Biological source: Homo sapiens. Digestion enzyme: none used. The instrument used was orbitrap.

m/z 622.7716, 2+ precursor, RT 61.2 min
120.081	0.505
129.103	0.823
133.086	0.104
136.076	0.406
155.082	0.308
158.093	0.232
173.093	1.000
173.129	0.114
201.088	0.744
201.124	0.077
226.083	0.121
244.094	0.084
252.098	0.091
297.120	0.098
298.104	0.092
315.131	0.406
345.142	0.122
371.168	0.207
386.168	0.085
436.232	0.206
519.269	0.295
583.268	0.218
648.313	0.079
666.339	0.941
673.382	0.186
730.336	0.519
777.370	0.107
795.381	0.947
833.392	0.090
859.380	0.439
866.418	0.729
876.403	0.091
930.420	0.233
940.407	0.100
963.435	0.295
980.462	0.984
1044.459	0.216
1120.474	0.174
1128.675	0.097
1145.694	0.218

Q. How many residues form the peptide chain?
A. Number of residues: 10.

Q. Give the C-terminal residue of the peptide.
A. F, phenylalanine.

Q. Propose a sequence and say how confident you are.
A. AENAEFM(+15.99)RNF, 99%

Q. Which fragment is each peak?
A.
  120.081 immonium F
  173.093 a2
  201.088 b2
  297.120 b3-H2O
  298.104 b3-NH3
  315.131 b3
  386.168 b4
  436.232 y3
  519.269 y4-CH4SO
  583.268 y4
  666.339 y5-CH4SO
  730.336 y5
  795.381 y6-CH4SO
  859.380 y6
  866.418 y7-CH4SO
  930.420 y7
  980.462 y8-CH4SO
  1044.459 y8

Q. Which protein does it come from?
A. Heme oxygenase 1 (HMOX1, P09601), residues 28 to 37.

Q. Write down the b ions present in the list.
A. b2, b3 and b4.